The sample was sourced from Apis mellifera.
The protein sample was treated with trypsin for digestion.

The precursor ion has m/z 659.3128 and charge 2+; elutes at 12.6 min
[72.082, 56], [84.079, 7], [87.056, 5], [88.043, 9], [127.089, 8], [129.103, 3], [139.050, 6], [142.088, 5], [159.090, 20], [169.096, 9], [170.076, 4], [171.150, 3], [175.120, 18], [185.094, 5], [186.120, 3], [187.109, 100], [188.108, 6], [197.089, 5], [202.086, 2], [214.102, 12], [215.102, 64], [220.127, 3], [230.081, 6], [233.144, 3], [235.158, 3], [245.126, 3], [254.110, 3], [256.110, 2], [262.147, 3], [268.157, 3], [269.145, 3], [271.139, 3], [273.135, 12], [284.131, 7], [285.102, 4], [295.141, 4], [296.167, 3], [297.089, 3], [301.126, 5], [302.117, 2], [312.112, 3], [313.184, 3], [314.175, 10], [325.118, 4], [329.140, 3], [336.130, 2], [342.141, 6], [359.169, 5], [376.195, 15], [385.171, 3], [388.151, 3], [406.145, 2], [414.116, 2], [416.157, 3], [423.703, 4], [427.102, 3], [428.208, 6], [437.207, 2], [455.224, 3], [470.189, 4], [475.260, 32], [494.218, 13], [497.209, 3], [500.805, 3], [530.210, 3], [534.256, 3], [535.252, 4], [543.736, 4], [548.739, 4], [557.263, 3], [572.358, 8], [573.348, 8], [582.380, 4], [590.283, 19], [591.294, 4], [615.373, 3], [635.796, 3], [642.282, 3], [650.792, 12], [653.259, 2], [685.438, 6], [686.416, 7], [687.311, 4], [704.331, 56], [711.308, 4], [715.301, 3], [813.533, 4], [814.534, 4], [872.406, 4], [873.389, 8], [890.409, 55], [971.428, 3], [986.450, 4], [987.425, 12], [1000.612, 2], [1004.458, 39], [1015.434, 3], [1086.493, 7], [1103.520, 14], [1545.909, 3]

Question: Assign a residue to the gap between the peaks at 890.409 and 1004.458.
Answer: A residue mass of 114.043, that of asparagine (N), matches the observed gap of 114.049.

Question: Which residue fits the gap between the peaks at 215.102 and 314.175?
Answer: Subtraction gives 99.073, which matches the residue mass of valine (V) (99.068).

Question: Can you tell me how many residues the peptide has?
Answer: Residue count: 11.

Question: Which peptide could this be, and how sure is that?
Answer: DVVNWNDVNSR
Conf.: 99%

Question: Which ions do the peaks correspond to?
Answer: imm(V) 72.082, imm(N) 87.056, imm(W) 159.090, y1 175.120, a2 187.109, b2-H2O 197.089, b2 215.102, internal-ND 230.081, y2-NH3 245.126, y2 262.147, internal-NW-CO 273.135, b3-H2O 296.167, internal-NW 301.126, internal-VVN 313.184, b3 314.175, internal-NDV 329.140, y3-NH3 359.169, y3 376.195, internal-WND 416.157, b4 428.208, y7-NH3^2 437.207, y4 475.260, y8-NH3^2 494.218, y9-NH3^2 543.736, y5 590.283, y5 13C 591.294, prec-NH3^2 650.792, y6-NH3 687.311, y6 704.331, b6-NH3 711.308, y7-H2O 872.406, y7-NH3 873.389, y7 890.409, y8-H2O 986.450, y8-NH3 987.425, y8 1004.458, y9-NH3 1086.493, y9 1103.520

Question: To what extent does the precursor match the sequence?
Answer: From the calculated m/z, 659.3127, an error of +0.1 ppm follows.

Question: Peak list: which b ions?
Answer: b2, b3 and b4.

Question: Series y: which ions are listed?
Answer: y1, y2, y3, y4, y5, y6, y7, y8 and y9.